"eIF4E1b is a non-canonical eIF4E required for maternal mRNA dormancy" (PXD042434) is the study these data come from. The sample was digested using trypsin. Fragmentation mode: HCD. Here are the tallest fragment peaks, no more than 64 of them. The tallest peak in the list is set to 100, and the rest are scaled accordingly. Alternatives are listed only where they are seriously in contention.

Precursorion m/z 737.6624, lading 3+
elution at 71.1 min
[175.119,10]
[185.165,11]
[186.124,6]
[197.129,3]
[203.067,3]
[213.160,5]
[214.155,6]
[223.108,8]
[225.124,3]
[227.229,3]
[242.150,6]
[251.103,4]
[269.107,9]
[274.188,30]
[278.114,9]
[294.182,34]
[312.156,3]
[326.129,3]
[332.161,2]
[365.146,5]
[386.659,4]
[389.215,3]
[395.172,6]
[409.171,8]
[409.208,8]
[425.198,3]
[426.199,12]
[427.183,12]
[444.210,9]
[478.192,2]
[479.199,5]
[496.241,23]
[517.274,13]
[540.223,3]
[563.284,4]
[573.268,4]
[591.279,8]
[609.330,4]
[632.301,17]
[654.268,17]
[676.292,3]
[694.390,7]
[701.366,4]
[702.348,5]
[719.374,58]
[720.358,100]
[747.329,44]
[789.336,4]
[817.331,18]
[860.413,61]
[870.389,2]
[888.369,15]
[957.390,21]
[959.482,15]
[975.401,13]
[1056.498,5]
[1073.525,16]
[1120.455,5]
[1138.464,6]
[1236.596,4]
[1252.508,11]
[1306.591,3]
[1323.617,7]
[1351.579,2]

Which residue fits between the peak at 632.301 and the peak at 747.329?
The difference is 115.028, which corresponds to aspartate (D), residue mass 115.027.

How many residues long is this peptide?
Residue count: 19.

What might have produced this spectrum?
MHGVDNYASYNVLDDQDVR, probability 99%

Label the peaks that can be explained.
175.119 → y1
185.165 → int VL-CO
213.160 → int VL
223.108 → int SY-CO
251.103 → int SY
269.107 → b2
274.188 → y2
278.114 → int NY
326.129 → b3
365.146 → int SYN
389.215 → y3
409.171 → b7 2+
425.198 → b4
479.199 → b9-H2O 2+
517.274 → y4
540.223 → b5
632.301 → y5
654.268 → b6
676.292 → b12 2+
747.329 → y6
789.336 → a7
817.331 → b7
860.413 → y7
888.369 → b8
957.390 → b9-H2O
959.482 → y8
975.401 → b9
1056.498 → y9-NH3
1073.525 → y9
1120.455 → b10-H2O
1138.464 → b10
1236.596 → y10
1252.508 → b11
1306.591 → y11-NH3
1323.617 → y11
1351.579 → b12

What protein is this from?
Glutaredoxin-related protein 5, mitochondrial (glrx5, Q6PBM1), residues 79 to 97.